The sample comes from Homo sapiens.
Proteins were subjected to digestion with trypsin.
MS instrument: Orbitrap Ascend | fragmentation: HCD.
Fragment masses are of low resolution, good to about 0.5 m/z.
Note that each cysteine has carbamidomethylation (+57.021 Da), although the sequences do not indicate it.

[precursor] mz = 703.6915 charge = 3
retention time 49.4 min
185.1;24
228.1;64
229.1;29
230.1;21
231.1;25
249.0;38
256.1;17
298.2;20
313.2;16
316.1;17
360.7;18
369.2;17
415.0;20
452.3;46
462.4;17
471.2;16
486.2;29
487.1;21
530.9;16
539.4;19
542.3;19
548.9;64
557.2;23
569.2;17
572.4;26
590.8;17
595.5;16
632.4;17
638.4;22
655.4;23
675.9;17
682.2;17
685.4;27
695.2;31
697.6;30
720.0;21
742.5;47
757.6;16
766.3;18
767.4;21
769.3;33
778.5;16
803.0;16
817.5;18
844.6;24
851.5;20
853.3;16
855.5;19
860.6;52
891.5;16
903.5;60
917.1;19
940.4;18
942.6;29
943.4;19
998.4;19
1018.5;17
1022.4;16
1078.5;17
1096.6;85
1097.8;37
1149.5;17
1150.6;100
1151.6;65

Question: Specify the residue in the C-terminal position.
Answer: K = lysine.

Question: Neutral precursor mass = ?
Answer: 2108.053 Da, from (m/z − 1.00728) × 3.

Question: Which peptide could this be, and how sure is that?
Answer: SK[Label:13C(6)15N(2)]DSLVQSCPGSLSLCAGVK[Label:13C(6)15N(2)] (0.99)

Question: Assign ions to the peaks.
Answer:
542.3 → y5
655.4 → y6
742.5 → y7
855.5 → y8
942.6 → y9
1096.6 → y11
548.9 → y11^2+
539.4 → b5
638.4 → b6
697.6 → parent-18^3+
943.4 → y9 13C
1097.8 → y11 13C

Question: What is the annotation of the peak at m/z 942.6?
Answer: The identity of the m/z 942.6 peak is y9: the last 9 residues (SLSLCAGVK), charge 1+.

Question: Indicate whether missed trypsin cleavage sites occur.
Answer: None were missed.

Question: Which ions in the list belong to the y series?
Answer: y5, y6, y7, y8, y9 and y11.

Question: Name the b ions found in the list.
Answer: b5 and b6.